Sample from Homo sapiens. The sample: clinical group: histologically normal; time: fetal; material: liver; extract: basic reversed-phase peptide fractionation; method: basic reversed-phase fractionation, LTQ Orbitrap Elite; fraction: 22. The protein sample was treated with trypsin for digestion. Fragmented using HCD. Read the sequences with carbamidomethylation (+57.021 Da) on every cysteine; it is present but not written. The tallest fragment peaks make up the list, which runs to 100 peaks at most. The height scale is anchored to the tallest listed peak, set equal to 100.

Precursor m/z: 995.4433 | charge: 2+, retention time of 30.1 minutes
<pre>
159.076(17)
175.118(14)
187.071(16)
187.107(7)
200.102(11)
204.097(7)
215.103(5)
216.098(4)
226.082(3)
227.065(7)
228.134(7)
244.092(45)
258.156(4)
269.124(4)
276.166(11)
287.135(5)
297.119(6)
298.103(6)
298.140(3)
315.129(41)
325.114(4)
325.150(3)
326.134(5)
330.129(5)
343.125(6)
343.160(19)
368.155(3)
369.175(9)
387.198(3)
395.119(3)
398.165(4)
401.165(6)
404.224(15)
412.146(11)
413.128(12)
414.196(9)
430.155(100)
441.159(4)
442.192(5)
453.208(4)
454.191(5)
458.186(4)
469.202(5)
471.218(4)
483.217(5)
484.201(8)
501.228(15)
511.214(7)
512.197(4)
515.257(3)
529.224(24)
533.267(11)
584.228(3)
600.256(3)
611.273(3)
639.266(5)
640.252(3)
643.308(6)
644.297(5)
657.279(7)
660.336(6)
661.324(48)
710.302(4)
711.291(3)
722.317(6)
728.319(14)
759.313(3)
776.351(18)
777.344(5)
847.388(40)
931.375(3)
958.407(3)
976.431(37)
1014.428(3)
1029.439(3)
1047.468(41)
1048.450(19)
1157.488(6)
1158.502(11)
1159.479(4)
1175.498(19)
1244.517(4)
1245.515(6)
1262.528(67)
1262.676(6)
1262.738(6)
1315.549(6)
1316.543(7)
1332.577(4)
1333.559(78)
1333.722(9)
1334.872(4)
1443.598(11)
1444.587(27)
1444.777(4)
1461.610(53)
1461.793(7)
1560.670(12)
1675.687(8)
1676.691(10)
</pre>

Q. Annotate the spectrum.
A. 175.118 -> y1 | 276.166 -> y2 | 404.224 -> y3 | 533.267 -> y4 | 661.324 -> y5 | 776.351 -> y6 | 847.388 -> y7 | 976.431 -> y8 | 1047.468 -> y9 | 187.071 -> b2 | 315.129 -> b3 | 430.155 -> b4 | 529.224 -> b5 | 657.279 -> b6 | 728.319 -> b7 | 258.156 -> y2-18 | 387.198 -> y3-17 | 515.257 -> y4-18 | 643.308 -> y5-18 | 644.297 -> y5-17 | 1158.502 -> y10-17 | 297.119 -> b3-18 | 298.103 -> b3-17 | 412.146 -> b4-18 | 413.128 -> b4-17 | 511.214 -> b5-18 | 512.197 -> b5-17 | 639.266 -> b6-18 | 640.252 -> b6-17 | 710.302 -> b7-18 | 711.291 -> b7-17 | 159.076 -> a2 | 287.135 -> a3 | 501.228 -> a5 | 187.107 -> internal DV-28 | 200.102 -> internal AQ | 215.103 -> internal DV | 216.098 -> internal SQ | 228.134 -> internal VQ | 244.092 -> internal QD | 343.160 -> internal QDV | 414.196 -> internal AQDV | 471.218 -> internal QDVQ

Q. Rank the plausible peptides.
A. {"DAQDVQASQAEADQQ[+0.9840]QTR": "95%"}

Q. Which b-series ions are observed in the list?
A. b2, b3, b4, b5, b6 and b7.

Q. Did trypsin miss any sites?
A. No missed sites.